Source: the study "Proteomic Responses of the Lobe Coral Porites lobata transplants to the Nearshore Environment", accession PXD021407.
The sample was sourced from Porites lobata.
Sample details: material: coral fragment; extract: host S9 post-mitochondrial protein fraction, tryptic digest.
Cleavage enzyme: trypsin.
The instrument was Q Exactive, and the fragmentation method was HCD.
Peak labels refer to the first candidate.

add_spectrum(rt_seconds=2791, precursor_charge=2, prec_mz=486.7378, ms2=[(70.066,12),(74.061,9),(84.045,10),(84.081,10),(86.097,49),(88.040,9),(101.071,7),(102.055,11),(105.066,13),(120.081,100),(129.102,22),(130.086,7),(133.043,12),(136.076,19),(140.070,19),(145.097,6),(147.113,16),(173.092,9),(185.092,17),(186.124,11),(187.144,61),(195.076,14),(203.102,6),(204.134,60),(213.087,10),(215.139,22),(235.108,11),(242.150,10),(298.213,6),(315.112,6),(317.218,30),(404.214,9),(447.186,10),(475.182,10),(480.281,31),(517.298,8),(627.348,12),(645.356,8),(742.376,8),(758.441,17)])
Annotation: 147.113 is y(1) +K, 204.134 is y(2) +G, 317.218 is y(3) +L, 480.281 is y(4) +Y, 627.348 is y(5) +F, 742.376 is y(6) +D, 129.102 is y(1)-H2O, 130.086 is y(1)-NH3, 186.124 is y(2)-H2O, 213.087 is b(2)-H2O, 475.182 is b(4)-H2O, 102.055 is a(1), 203.102 is a(2), 74.061 is imm. T, 84.045 is imm. E-H2O, 84.081 is imm. K-NH3, 86.097 is imm. L/I, 88.040 is imm. D, 120.081 is imm. F, 136.076 is imm. Y
Sequences that fit:
1. ETDFYLGK [high, 99%]
Mods: none | Elemental formula: C45H65N9O15 | Theoretical neutral mass: 971.4600 Da | Mass error: +1.1 ppm | Share of listed intensity explained: 61% | Backbone bonds with an ion: 6 of 7 | Protein: Large ribosomal subunit protein eL33 (PLOB_00006102, A0ABN8QFV6) | Protein positions: 36-43 | Taxon: Porites lobata | Precursor neutral mass: 971.461 Da | Order not shown by the fragments: E1-T2